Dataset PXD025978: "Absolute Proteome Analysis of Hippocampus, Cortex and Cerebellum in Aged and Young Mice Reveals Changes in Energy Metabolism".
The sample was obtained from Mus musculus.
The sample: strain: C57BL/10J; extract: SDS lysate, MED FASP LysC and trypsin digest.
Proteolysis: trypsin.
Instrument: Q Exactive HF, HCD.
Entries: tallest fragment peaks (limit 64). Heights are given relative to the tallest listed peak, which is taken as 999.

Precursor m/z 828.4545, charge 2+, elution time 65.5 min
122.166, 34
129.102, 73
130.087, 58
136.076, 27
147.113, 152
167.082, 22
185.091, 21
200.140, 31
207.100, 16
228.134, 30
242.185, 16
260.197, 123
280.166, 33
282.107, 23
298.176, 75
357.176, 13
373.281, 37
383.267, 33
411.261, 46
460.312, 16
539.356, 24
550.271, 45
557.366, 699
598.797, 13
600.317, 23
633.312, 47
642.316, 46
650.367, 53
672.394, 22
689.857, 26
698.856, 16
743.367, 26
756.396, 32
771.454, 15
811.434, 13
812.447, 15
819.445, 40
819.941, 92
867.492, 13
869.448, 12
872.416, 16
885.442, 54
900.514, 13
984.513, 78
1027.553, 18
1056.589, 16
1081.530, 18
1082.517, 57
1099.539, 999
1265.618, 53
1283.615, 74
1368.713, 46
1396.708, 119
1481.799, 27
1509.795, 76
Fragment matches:
y1-H2O: 129.102
y1-NH3: 130.087
y1: 147.113
internal PS-H2O: 167.082
internal PS: 185.091
a2: 200.140
b2: 228.134
y2-H2O: 242.185
y2: 260.197
internal PSL-H2O: 280.166
internal PSL: 298.176
b3: 357.176
y3: 373.281
internal PSLI: 411.261
y4: 460.312
y5-H2O: 539.356
b10 2+: 550.271
y5: 557.366
b11 2+: 598.797
b5: 600.317
b12-H2O 2+: 633.312
b12 2+: 642.316
y12 2+: 650.367
y6: 672.394
b13-H2O 2+: 689.857
b13 2+: 698.856
b7: 756.396
y7: 771.454
precursor-H2O 2+: 819.445
precursor-NH3 2+: 819.941
b8: 885.442
y8: 900.514
b9: 984.513
y10: 1056.589
b10-H2O: 1081.530
b10-NH3: 1082.517
b10: 1099.539
b12-H2O: 1265.618
b12: 1283.615
a13: 1368.713
b13: 1396.708
a14: 1481.799
b14: 1509.795
Top candidate: NLESRGVEVDPSLIK - very strong
Chemical formula: C71H122N20O25 | Calculated mass: 1654.8890 Da | Intensity explained: 94% | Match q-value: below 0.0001 | Observed mass: 1654.894 Da | Stretches of unproven order: N1-L2, S4-R5, G6-V7